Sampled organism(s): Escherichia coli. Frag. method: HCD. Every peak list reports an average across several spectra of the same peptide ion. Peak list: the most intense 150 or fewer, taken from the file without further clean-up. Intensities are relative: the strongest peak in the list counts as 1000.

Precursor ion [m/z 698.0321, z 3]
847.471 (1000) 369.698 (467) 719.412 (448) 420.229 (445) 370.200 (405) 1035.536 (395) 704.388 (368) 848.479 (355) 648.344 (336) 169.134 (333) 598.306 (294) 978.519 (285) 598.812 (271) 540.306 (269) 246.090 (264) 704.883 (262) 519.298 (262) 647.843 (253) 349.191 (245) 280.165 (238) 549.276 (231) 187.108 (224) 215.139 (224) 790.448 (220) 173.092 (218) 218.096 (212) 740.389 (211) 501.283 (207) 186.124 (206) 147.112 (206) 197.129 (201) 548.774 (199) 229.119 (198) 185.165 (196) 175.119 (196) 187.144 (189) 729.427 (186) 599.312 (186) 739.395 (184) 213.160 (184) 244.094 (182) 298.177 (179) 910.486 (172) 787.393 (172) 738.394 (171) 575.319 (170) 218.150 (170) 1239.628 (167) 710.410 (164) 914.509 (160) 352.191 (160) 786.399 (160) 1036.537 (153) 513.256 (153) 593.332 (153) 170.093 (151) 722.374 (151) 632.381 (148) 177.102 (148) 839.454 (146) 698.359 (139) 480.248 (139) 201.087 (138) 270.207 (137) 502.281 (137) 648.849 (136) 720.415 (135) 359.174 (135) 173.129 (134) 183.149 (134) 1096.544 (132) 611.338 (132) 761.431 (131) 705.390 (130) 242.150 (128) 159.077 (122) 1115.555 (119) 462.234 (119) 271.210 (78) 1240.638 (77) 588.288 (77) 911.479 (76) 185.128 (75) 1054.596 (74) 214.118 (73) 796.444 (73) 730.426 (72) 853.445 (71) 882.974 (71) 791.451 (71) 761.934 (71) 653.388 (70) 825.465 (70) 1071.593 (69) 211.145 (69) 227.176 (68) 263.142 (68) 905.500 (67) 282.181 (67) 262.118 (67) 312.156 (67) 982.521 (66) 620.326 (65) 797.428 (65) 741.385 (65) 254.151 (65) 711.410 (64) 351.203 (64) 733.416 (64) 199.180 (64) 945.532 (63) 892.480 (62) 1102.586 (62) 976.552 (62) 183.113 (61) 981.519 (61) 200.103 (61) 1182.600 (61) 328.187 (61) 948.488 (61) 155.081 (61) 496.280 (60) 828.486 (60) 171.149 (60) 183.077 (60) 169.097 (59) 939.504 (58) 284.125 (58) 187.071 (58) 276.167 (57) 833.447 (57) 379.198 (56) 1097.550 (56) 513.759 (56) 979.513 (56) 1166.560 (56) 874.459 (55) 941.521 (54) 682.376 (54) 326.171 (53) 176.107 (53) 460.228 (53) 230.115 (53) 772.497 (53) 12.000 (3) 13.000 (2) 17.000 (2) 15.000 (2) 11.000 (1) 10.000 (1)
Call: EAPVTLEIGFGMGASLVAMAK (almost certain, 99%)
PTMs: none
Formula: C93H154N22O28S2
Theoretical neutral mass: 2091.0744 Da
Matched intensity: 36%
Protein: tRNA (guanine-N(7)-)-methyltransferase (trmB, P0A8I5)
Location: 63-83
Organism: Escherichia coli
Residues whose order the peaks leave open: E1-A2, P3-L6
Fragment matches:
147.11	y_1
173.09	a_2
183.08	b_2-H2O
201.09	b_2
218.15	y_2
246.09	internal-GMG
262.12	internal-GFG
280.17	internal-PVT-H2O
298.18	internal-PVT
349.19	y_3
351.20	y_7-H2O++
379.20	b_4-H2O
420.23	y_4
480.25	b_5-H2O
519.30	y_5
540.31	internal-PVTLE
593.33	b_6-H2O
611.34	b_6
632.38	y_6
653.39	internal-PVTLEI
719.41	y_7
720.42	y_7 isotope
722.37	b_7-H2O
740.39	b_7
741.39	b_7 isotope
790.45	y_8
791.45	y_8 isotope
847.47	y_9
848.48	y_9 isotope
892.48	b_9-H2O
910.49	b_9
911.48	b_9 isotope
978.52	y_10
979.51	y_10 isotope
1035.54	y_11
1036.54	y_11 isotope
1182.60	y_12
1239.63	y_13
1240.64	y_13 isotope